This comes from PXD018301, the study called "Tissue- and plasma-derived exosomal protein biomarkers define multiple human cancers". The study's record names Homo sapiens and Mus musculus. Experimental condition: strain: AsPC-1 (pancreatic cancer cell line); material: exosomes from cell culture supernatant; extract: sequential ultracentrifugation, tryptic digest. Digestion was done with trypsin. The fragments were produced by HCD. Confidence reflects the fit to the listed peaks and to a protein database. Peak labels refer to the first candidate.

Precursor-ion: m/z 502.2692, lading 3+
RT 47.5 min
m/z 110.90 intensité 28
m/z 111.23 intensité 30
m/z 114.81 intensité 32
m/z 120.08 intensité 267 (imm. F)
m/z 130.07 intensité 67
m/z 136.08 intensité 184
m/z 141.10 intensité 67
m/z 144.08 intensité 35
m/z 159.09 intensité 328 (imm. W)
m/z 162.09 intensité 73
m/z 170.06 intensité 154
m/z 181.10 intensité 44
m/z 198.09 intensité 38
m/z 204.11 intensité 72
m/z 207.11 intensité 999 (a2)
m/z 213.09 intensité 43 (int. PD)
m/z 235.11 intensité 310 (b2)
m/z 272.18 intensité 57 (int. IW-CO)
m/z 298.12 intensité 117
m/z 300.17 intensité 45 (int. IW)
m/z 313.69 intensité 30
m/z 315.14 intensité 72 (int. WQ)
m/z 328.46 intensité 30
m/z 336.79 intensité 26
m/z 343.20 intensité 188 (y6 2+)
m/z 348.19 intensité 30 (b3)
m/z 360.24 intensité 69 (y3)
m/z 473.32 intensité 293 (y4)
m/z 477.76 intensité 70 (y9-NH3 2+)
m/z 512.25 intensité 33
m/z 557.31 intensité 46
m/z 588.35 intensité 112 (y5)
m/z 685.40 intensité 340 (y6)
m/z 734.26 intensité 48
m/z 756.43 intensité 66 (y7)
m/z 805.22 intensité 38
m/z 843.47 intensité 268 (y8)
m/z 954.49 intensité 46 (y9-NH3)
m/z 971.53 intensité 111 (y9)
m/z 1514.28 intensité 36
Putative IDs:
1) SFIWQSAPDIGRK [almost certain]
Mods: none
Error: +1.6 ppm
Backbone bonds with an ion: 9 of 12
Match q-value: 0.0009
Specificity: one end was not made by the enzyme
Residues whose order the peaks leave open: S1-F2, G11-K13